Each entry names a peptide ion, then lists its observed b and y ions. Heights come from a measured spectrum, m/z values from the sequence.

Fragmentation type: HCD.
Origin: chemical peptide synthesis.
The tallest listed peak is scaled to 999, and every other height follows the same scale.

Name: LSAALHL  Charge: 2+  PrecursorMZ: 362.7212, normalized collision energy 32
132.10 40 y1
201.12 70 b2
269.16 999 y2
272.16 10 b3
343.20 30 b4
382.24 120 y3
453.28 100 y4
524.32 110 y5
593.34 40 b6
611.35 210 y6

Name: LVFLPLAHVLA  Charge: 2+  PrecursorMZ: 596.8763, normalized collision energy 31
203.14 30 y2
213.16 999 b2
302.21 20 y3
360.23 789 b3
360.72 310 y7²⁺
417.27 20 y8²⁺
439.27 150 y4
473.31 50 b4
510.30 70 y5
623.39 20 y6
720.44 659 y7
833.52 100 y8
891.55 90 b8
980.59 230 y9
990.61 20 b9
1079.66 10 y10

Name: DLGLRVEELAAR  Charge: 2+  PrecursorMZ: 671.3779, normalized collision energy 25
175.12 70 y1
430.28 80 y4
548.80 40 b10²⁺
555.32 10 b5
557.32 20 y10²⁺
559.32 30 y5
613.86 999 y11²⁺
688.36 30 y6
783.44 30 b7
787.43 50 y7
912.48 70 b8
1025.56 20 b9
1096.60 30 b10
1167.64 40 b11